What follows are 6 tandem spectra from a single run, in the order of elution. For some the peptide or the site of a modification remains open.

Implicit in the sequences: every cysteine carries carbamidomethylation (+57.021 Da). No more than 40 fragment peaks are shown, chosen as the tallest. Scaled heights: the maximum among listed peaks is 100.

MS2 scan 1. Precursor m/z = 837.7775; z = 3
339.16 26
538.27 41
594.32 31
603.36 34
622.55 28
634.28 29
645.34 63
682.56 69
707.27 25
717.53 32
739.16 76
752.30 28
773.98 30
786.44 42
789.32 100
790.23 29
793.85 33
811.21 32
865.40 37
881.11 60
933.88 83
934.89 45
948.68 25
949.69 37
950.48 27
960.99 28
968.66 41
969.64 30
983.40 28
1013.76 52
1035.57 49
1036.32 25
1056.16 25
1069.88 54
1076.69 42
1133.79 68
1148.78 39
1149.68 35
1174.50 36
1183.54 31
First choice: [Formyl]-KAEEEHLGILGPQLHADVGDKVK
Est. probability: 50%
Not ruled out: K[Formyl]AEEEHLGILGPQLHADVGDKVK, probability 25%
Localization is not certain.
Assignments, taking the likeliest candidate: 645.34 = y6; 968.66 = y9; 682.56 = y13^2; 739.16 = y14^2; 1013.76 = y19^2; 752.30 = b6; 865.40 = b7; 1035.57 = b9; 1148.78 = b10; 603.36 = b11^2; 933.88 = b17^2; 983.40 = b18^2; 1069.88 = b20^2; 1133.79 = b21^2; 1183.54 = b22^2; 789.32 = b22^3; 339.16 = b3-H2O; 707.27 = b13-H2O^2 or b13-NH3^2; 969.64 = y9 13C; 1149.68 = b10 13C

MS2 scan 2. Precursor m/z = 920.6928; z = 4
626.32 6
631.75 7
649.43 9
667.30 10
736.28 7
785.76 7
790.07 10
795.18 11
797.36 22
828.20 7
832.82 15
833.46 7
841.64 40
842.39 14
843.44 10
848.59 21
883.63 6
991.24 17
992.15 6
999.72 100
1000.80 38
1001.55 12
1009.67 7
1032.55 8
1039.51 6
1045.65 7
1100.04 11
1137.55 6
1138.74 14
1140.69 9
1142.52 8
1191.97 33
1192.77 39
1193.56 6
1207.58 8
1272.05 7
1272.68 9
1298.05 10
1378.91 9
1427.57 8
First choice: KKIYMTCPDCPSSIPTDSSNHQVLEAATESLAK selected as M+1
Est. probability: 45%
Not ruled out: KKIYMTCPDCPSSIPTDSSN[Deamidated]HQVLEAATESLAK, probability 10%
A deamidated peptide is hard to tell from a heavier isotope of the unmodified one.
Assignments, taking the likeliest candidate: 1032.55 = y10; 999.72 = y19^2; 1100.04 = y21^2; 1191.97 = y23^2; 795.18 = y23^3; 1137.55 = b9; 649.43 = b10^2; 841.64 = b14^2

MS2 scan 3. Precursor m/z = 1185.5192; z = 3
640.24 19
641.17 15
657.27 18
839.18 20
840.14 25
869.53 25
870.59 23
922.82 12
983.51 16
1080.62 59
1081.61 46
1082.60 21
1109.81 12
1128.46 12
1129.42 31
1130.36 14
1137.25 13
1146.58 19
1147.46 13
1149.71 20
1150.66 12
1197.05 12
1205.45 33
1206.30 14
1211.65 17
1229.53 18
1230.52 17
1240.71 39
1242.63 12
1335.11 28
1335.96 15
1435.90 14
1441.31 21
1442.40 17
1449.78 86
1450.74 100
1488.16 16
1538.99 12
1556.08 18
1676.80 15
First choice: QCRPN[Deamidated]GMWDGETAVCDNGAGHCPNPGISLGAVR
Est. probability: 75%
Not ruled out: -
Assignments: 869.53 = y9; 983.51 = y10; 1080.62 = y11; 1240.71 = y12; 1676.80 = y17; 839.18 = y17^2; 1205.45 = y24^2; 1449.78 = y28^2; 1556.08 = y30^2; 657.27 = b5; 1146.58 = b9; 640.24 = b5-NH3; 1128.46 = b9-H2O; 1129.42 = b9-NH3; 1081.61 = y11 13C; 1130.36 = b9-NH3 13C; 1147.46 = b9 13C

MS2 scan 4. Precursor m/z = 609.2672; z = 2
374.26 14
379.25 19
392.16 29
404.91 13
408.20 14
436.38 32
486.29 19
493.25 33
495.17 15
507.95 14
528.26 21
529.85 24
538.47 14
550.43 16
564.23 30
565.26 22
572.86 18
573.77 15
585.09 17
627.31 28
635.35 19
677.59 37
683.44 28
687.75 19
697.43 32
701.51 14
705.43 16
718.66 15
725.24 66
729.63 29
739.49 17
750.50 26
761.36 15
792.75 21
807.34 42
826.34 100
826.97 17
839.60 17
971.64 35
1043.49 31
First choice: [Formyl]-LSYTCEGGFR
Est. probability: 85%
Not ruled out: -
Assignments: 379.25 = y3; 436.38 = y4; 565.26 = y5; 725.24 = y6; 826.34 = y7; 495.17 = y8^2; 392.16 = b3; 493.25 = b4; 1043.49 = b9; 374.26 = b3-H2O; 635.35 = b5-H2O

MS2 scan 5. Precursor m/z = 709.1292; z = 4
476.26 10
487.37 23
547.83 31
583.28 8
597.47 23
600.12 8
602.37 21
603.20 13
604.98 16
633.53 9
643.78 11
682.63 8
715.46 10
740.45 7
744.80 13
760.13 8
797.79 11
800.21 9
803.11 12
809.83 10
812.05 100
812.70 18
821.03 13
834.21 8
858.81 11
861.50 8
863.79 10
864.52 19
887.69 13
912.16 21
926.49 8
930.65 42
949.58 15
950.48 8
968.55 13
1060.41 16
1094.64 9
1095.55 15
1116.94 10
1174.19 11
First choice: [Formyl]-ITPGKPYILTVPGHLDEMQLDIQAR
Est. probability: 55%
Not ruled out: ITPGK[Formyl]PYILTVPGHLDEMQLDIQAR, probability 5%; IT[Formyl]PGKPYILTVPGHLDEMQLDIQAR, probability 5%
Localization is not certain.
Assignments, taking the likeliest candidate: 487.37 = y4; 602.37 = y5; 715.46 = y6; 812.05 = y14^2; 861.50 = y15^2; 912.16 = y16^2; 968.55 = y17^2; 930.65 = b17^2; 1060.41 = b19^2; 1116.94 = b20^2; 1174.19 = b21^2; 821.03 = b22^3; 1094.64 = b10-H2O; 1095.55 = b10-NH3; 547.83 = b10-H2O^2

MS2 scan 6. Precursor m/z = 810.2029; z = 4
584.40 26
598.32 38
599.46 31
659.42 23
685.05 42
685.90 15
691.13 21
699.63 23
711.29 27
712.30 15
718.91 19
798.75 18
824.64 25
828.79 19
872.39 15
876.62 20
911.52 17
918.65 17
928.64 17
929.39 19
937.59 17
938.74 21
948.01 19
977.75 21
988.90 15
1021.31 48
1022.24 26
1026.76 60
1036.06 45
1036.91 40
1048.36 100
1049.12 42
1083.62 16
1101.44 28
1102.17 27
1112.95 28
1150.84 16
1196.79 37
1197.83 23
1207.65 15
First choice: RVAEGTQ[Deamidated]VLELPFKGDDITMVLILPKPEK
Est. probability: 20%
Not ruled out: RVAEGTQVLELPFKGDDITMVLILPKPEK selected as M+1, probability 5%
Assignments, taking the likeliest candidate: 598.32 = y5; 824.64 = y7; 1021.31 = y18^2; 929.39 = b17^2; 1036.06 = b19^2; 1207.65 = b22^2; 937.59 = y8 or b9-H2O

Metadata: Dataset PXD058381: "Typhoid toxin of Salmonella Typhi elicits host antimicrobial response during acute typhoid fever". The sample was obtained from Homo sapiens. Experimental condition: material: blood plasma, immunodepleted of 14 abundant proteins. The peptides come from proteins digested with trypsin. Instrument and fragmentation method: LTQ Orbitrap Elite, CID. Fragment m/z values are accurate only to about 0.5.